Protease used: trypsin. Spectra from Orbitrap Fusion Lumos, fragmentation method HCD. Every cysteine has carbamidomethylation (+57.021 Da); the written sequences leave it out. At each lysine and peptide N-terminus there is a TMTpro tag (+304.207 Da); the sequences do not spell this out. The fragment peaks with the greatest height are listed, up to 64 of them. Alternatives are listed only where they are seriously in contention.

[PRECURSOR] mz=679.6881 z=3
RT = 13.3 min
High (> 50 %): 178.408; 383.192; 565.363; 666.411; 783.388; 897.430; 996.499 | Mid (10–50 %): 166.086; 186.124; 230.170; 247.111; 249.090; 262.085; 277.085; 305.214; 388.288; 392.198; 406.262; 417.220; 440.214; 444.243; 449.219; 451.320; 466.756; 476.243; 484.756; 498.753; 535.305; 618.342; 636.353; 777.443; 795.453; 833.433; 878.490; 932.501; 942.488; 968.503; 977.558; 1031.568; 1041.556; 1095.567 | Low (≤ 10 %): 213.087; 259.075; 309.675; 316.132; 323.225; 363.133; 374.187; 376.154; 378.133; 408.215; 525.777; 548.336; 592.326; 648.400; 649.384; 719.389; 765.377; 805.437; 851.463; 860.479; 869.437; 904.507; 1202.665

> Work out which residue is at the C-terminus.
K (lysine).

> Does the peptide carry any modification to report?
Yes, specifically oxidation on M4 and oxidation on M8.

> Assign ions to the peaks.
y1 +K (451.320); y2 +N (565.363); y3 +T (666.411); y4 +E (795.453); y5 +M[Oxidation] (942.488); y6 +V (1041.556); b1 +T (406.262); b2 +E (535.305); b3 +T (636.353); b4 +M[Oxidation] (783.388); b5 +N (897.430); b6 +V (996.499); b7 +V (1095.567); y2-NH3 (548.336); y3-H2O (648.400); y3-NH3 (649.384); y4-H2O (777.443); y5-CH4SO (878.490); y6-CH4SO (977.558); b3-H2O (618.342); b4-CH4SO (719.389); b4-H2O (765.377); b5-CH4SO (833.433); b6-CH4SO (932.501); b7-CH4SO (1031.568); a5 (869.437); a6 (968.503); int VM[Oxidation] (247.111); int TM[Oxidation] (249.090); int M[Oxidation]E-H2O (259.075); int M[Oxidation]N (262.085); int M[Oxidation]E (277.085); int TM[Oxidation]N (363.133); int VM[Oxidation]E (376.154); int ETM[Oxidation] (378.133); cleaved tag (305.214)

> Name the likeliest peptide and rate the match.
* TETM[Oxidation]NVVM[Oxidation]ETNK | almost certain

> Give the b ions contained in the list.
b1, b2, b3, b4, b5, b6 and b7.

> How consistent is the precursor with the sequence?
Calculated m/z: 679.6878; error: +0.5 ppm.

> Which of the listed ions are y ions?
y1, y2, y3, y4, y5 and y6.

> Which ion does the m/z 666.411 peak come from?
mz=666.411; ion=y3; description=the last 3 residues (TNK), charge 1+